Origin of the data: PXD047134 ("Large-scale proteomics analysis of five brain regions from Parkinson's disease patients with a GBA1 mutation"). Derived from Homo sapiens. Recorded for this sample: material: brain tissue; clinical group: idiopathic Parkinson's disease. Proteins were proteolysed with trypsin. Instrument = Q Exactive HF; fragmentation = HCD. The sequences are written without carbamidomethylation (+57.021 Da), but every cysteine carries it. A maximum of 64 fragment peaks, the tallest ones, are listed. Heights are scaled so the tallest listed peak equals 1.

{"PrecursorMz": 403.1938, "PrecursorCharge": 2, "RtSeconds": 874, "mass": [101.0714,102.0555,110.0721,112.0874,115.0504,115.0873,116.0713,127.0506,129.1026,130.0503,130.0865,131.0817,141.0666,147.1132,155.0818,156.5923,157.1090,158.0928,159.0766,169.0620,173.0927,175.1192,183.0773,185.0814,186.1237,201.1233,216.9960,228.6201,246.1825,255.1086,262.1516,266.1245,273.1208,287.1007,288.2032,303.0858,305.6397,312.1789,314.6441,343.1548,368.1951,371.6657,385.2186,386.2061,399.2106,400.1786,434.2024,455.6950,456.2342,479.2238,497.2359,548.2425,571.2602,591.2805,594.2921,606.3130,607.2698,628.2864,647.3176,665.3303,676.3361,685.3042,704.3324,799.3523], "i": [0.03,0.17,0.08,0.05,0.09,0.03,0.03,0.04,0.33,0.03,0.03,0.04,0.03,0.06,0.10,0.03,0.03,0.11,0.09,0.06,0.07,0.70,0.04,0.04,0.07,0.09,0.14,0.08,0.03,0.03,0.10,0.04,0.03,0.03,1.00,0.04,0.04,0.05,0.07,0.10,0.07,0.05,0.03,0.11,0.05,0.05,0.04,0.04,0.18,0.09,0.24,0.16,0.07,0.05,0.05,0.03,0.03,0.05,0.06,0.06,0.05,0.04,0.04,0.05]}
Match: TGVNGDSR (99%)
PTMs: none; Theoretical neutral mass: 804.3726 Da; Matched intensity: 25%; From protein: Ribosyldihydronicotinamide dehydrogenase [quinone] (NQO2, P16083); Protein's organism: Homo sapiens
Peak labels: imm. R-NH3 112.09, a2 131.08, b2-H2O 141.07, y1-H2O 157.11, y1-NH3 158.09, b2 159.08, y1 175.12, y2 262.15, internal NGD 287.10, y4 434.20, y5 548.24, y6 647.32, y7 704.33
Probably mixed in: EAGKEPAEGGGGDGSHR [z=4] - y2 312.18, b4 386.21, y3 399.21, y4 456.23, y5 571.26, y7 685.30